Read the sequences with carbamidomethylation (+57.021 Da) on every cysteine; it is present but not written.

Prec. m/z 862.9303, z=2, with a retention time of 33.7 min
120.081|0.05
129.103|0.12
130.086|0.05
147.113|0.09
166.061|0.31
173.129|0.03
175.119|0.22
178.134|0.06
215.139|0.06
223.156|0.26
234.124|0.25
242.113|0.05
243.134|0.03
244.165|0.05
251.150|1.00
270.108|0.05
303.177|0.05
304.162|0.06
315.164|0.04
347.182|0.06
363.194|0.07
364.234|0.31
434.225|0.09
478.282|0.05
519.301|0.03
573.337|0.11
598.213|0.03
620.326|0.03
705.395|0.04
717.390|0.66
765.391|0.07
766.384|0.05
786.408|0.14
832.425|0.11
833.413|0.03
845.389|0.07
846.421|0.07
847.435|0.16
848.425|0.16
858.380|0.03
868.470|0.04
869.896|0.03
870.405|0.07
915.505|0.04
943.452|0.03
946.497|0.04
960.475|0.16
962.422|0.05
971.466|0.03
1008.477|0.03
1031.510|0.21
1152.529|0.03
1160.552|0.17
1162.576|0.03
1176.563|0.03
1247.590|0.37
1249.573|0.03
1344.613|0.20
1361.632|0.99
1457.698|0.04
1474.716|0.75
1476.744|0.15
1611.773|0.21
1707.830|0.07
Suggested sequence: IHINSEAQDGSPLTSR - 99%
Error: -1.7 ppm; Bond coverage: 11 of 15; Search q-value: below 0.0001; From protein: PDZ and LIM domain 4 (PDLIM4, A0AC11AMR4); Residues: 102-117; Species: Ovis aries; Neutral mass: 1723.846 Da
Fragment matches: 175.119 y1, 215.139 int. LT, 223.156 a2, 242.113 int. GSP, 251.150 b2, 315.164 int. INS, 364.234 b3, 478.282 b4, 573.337 y5, 717.390 y7, 765.391 b7, 943.452 y9-NH3, 960.475 y9, 1008.477 b9, 1031.510 y10, 1152.529 b11, 1160.552 y11, 1247.590 y12, 1249.573 b12, 1344.613 y13-NH3, 1361.632 y13, 1457.698 y14-NH3, 1474.716 y14, 1611.773 y15

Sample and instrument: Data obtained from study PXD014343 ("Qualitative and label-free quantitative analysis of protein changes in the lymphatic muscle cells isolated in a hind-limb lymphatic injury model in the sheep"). Taxon: Ovis aries. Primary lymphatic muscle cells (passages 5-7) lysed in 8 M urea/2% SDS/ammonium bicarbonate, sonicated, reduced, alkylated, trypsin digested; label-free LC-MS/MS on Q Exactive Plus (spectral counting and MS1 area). Experimental condition: material: primary lymphatic muscle cells (cultured); medium: DMEM high glucose with 10% fetal bovine serum; pooling: cells pooled from three sheep by leg of origin. Digest: trypsin.